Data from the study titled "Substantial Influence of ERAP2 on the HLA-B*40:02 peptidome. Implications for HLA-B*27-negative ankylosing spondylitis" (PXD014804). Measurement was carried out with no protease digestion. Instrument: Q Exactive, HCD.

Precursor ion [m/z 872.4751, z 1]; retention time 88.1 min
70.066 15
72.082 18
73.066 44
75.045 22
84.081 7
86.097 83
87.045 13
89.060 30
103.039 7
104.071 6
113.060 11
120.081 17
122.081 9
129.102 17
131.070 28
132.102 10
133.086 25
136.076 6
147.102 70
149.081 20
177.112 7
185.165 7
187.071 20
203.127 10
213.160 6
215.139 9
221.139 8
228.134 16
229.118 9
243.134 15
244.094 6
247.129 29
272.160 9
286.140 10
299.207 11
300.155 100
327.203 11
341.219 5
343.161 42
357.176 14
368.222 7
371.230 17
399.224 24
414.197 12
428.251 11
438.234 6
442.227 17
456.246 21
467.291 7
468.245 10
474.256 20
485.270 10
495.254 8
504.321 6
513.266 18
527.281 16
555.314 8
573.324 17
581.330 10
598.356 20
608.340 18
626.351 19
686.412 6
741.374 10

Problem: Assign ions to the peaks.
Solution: y1 +I (132.102); y2 +D (247.129); y5 +GGL (474.256); y6 +V (573.324); y7 +L (686.412); b2 +GE (187.071); b3 +L (300.155); b4 +V (399.224); b5 +G (456.246); b6 +G (513.266); b7 +L (626.351); b8 +D (741.374); y2-H2O (229.118); y6-H2O (555.314); b5-H2O (438.234); b6-H2O (495.254); b7-H2O (608.340); a3 (272.160); a4 (371.230); a5 (428.251); a6 (485.270); a7 (598.356); int GGL (228.134); int GLD (286.140); int LVGG (327.203); int GGLD (343.161); V immonium (72.082); L/I immonium (86.097)

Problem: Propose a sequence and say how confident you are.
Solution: GELVGGLDI 99%

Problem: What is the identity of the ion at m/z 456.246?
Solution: Ion b5 is the peak at m/z 456.246: the first 5 residues (GELVG), charge 1+.

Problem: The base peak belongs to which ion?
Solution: The peak at m/z 300.155 is b3: the first 3 residues (GEL), charge 1+.

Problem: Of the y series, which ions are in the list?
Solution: y1, y2, y5, y6 and y7.